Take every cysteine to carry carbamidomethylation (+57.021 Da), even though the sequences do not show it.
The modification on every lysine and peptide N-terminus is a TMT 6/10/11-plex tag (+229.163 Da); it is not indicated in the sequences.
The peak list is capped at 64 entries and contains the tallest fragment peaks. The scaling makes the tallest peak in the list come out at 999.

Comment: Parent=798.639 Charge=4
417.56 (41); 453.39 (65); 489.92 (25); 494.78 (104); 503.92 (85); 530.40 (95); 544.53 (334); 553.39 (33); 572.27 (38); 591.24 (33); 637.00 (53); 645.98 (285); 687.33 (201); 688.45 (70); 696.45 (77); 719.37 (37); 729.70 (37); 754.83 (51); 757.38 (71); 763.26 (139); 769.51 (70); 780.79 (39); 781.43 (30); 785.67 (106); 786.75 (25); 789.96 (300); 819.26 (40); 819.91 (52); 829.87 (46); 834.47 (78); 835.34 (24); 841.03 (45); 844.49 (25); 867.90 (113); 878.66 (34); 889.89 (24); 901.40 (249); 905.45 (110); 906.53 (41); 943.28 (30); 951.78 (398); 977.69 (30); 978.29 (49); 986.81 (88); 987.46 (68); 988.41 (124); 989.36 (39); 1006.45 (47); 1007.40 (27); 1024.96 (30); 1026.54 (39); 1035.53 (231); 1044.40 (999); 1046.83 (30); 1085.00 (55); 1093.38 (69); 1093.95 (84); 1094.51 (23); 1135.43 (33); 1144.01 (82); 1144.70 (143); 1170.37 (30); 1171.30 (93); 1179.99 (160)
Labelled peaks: 591.24 = y5; 901.40 = y15^2; 986.81 = y17^2; 1044.40 = y18^2; 1093.95 = y19^2; 1144.01 = y20^2; 763.26 = y20^3; 1179.99 = y21^2; 687.33 = b4; 834.47 = b5; 905.45 = b6; 1006.45 = b7; 988.41 = b7-H2O; 544.53 = a3; 503.92 = y13^3 or b7^2; 645.98 = y11^2 or b10^2; 951.78 = y16^2 or b15^2; 688.45 = b4 13C; 835.34 = b5 13C; 906.53 = b6 13C; 989.36 = b7-H2O 13C; 1007.40 = b7 13C
What it could be: {"DLNDFATVNATYEAFFTEHNATFPAR": "99%"}
Calculated mass: 3190.5199 Da
Intensity explained: 58%
Cleavages seen: 8 of 25
Protein: 2-iminobutanoate/2-iminopropanoate deaminase (ridA, P0AF93)
Protein positions: 80-105
Taxon: Escherichia coli
Measured neutral mass: 3190.527 Da
Residues the ladder does not order: D1-D4, A10-T11, Y12-A21, T22-R26

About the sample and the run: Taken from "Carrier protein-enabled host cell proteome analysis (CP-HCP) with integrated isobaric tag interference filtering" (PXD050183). Species: Escherichia coli. Sample conditions: strain: DH5-alpha; material: cell lysate digest; medium: LB broth. Proteins were cut into peptides with trypsin. Setup: Orbitrap Fusion, CID. Fragment m/z values are accurate only to about 0.5.